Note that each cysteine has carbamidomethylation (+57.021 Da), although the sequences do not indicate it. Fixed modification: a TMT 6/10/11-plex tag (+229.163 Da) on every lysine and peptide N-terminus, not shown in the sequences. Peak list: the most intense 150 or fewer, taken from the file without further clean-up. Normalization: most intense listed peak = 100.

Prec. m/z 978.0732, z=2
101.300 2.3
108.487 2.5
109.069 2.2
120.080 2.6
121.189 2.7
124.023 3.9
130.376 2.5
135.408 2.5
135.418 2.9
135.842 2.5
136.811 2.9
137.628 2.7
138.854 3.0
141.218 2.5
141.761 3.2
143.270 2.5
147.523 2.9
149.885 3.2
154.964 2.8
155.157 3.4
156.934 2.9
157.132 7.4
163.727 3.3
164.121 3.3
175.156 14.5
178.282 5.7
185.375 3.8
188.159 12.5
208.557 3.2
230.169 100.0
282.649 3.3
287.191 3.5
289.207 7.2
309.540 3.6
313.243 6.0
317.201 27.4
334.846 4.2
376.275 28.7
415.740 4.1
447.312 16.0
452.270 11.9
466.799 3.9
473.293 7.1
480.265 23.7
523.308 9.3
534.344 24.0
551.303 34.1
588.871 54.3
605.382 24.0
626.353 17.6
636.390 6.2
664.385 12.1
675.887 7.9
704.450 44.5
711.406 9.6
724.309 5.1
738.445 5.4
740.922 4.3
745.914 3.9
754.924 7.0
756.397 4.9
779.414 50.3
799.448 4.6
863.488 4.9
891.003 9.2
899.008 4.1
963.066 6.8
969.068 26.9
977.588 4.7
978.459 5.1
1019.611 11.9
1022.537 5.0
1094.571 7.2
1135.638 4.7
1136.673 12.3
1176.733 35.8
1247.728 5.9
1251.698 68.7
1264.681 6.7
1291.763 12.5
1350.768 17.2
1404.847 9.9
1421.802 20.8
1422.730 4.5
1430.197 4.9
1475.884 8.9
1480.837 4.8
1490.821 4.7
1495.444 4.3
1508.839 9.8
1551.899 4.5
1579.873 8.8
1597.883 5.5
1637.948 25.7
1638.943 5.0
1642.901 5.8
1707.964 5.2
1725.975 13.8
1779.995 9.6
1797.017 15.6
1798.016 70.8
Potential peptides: {"SYALDKDVASAK": 0.99}
Modifications: only the fixed ones; Elemental formula: C79[13C]12H150N17[15N]3O26; Calculated monoisotopic mass: 1954.1344 Da; Error: -1.3 ppm; Cleavages seen: 11 of 11; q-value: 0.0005; Species: Mus musculus; Order taken from the database: none
Identified fragments:
| m/z | ion |
|---|---|
| 230.169 | cleaved tag |
| 289.207 | a_1 |
| 317.201 | b_1 |
| 376.275 | y_1 |
| 447.312 | y_2 |
| 452.270 | a_2 |
| 473.293 | internal DK |
| 480.265 | b_2 |
| 523.308 | a_3 |
| 534.344 | y_3 |
| 551.303 | b_3 |
| 588.871 | y_7 2+ |
| 605.382 | y_4 |
| 626.353 | b_7 2+ |
| 636.390 | a_4 |
| 664.385 | b_4 |
| 675.887 | b_8 2+ |
| 704.450 | y_5 |
| 711.406 | b_9 2+ |
| 738.445 | y_10 2+ |
| 745.914 | b_10-H2O 2+ |
| 754.924 | b_10 2+ |
| 779.414 | b_5 |
| 969.068 | precursor-H2O 2+ |
| 1136.673 | b_6 |
| 1176.733 | y_7 |
| 1251.698 | b_7 |
| 1291.763 | y_8 |
| 1350.768 | b_8 |
| 1404.847 | y_9 |
| 1421.802 | b_9 |
| 1475.884 | y_10 |
| 1480.837 | a_10 |
| 1490.821 | b_10-H2O |
| 1508.839 | b_10 |
| 1579.873 | b_11 |

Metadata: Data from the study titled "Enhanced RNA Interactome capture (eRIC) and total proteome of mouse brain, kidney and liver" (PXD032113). Taxonomy: Mus musculus. Sample conditions: strain: C57BL/6J; genotype: wild type. Digestion: trypsin. The mass spectrometer used for acquisition was Orbitrap Fusion Lumos.